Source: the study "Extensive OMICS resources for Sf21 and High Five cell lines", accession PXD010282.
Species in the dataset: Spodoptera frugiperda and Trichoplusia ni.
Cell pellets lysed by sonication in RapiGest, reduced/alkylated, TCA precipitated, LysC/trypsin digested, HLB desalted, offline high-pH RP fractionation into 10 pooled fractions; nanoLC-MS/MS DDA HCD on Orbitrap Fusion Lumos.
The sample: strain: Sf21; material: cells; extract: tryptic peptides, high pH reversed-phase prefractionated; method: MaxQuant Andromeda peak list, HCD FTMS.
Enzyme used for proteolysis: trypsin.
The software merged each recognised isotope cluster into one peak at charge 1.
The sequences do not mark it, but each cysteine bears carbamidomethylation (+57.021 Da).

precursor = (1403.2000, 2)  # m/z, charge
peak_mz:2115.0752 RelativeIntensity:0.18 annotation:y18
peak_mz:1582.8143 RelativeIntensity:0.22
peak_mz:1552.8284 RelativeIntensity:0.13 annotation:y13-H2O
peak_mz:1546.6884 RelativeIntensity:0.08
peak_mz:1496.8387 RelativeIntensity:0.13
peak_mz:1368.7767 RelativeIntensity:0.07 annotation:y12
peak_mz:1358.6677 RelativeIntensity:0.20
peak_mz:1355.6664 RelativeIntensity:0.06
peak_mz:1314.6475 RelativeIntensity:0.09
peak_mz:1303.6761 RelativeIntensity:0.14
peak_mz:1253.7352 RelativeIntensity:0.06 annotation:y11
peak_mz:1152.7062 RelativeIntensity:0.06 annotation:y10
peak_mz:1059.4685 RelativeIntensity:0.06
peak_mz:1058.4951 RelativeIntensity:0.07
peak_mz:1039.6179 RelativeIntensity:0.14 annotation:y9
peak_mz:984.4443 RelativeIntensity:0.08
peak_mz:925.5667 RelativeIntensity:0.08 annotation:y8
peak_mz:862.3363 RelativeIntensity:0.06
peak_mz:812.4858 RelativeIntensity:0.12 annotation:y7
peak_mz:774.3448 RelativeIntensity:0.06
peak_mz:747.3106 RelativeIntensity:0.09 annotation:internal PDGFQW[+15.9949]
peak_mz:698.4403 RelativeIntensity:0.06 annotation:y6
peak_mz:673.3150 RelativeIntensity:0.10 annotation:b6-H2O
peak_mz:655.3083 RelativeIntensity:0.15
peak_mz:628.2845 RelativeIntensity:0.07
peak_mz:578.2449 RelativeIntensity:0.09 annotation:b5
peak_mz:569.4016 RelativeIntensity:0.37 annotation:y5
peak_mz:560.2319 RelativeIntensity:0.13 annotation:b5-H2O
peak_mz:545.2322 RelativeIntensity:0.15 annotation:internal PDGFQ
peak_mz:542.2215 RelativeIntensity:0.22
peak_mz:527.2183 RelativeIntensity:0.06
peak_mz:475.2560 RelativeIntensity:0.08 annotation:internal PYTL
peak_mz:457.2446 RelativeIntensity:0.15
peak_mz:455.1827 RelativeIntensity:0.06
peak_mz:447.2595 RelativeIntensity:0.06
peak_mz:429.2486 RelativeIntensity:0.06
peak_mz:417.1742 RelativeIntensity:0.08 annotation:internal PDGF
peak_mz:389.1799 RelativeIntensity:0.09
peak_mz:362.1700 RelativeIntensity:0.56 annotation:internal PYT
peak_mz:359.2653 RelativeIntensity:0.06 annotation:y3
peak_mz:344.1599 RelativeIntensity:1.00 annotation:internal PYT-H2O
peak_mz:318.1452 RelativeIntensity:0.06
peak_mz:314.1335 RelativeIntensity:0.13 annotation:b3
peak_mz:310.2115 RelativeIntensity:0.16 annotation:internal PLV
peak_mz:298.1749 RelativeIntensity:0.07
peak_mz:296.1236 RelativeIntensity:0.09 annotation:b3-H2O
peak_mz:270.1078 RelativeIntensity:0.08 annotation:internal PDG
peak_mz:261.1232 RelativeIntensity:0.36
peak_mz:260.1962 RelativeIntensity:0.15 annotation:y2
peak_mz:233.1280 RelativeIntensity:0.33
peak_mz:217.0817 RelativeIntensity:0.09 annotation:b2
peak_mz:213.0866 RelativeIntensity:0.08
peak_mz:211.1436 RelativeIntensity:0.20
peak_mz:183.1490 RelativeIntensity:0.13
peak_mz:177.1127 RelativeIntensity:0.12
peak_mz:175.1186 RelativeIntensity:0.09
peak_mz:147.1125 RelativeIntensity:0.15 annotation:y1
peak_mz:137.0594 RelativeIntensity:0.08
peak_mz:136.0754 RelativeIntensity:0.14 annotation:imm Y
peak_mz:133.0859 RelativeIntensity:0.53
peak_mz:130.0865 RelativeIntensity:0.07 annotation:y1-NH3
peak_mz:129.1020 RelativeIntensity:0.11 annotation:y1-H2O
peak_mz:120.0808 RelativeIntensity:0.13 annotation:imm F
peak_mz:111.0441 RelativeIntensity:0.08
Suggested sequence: SEPYTLPDGFQW[+15.9949]DTLNLNEPLVLK [medium, 65%]